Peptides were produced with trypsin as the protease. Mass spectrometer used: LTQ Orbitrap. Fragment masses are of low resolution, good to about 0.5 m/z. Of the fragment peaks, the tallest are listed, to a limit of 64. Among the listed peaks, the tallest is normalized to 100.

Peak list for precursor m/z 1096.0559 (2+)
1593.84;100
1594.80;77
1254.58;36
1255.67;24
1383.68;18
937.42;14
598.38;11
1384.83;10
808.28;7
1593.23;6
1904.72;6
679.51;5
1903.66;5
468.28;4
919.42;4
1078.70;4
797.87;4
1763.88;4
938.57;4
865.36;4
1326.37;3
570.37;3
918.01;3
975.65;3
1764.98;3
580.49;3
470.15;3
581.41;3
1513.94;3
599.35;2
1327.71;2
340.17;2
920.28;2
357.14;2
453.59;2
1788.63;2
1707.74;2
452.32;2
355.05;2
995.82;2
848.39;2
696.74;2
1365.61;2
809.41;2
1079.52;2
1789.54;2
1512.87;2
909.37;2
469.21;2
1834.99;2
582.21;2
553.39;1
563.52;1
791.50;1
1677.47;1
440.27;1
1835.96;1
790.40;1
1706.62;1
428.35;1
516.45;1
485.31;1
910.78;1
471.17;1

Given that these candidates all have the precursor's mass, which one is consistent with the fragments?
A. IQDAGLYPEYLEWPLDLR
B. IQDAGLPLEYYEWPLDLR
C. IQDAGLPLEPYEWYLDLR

C
b and y ions that find a matching peak: 14 for A, 18 for B and 22 for C.

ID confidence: 0.99
Fragment matches: 1593.84 (y12), 1594.80 (y12 M+1), 1254.58 (y9), 1255.67 (y9 M+1), 1383.68 (y10), 937.42 (b9), 598.38 (b6), 1384.83 (y10 M+1), 808.28 (b8), 1904.72 (b16 M+1), 679.51 (y5), 1903.66 (b16), 468.28 (b5-NH3), 919.42 (b9-H2O), 1763.88 (y14), 938.57 (b9 M+1), 865.36 (y6), 570.37 (a6), 918.01 (y15++), 975.65 (y16++), 1764.98 (y14 M+1), 599.35 (b6 M+1), 340.17 (b3-NH3), 920.28 (b9-H2O M+1), 357.14 (b3), 1788.63 (b15), 809.41 (b8 M+1), 1789.54 (b15 M+1), 469.21 (b5-NH3 M+1)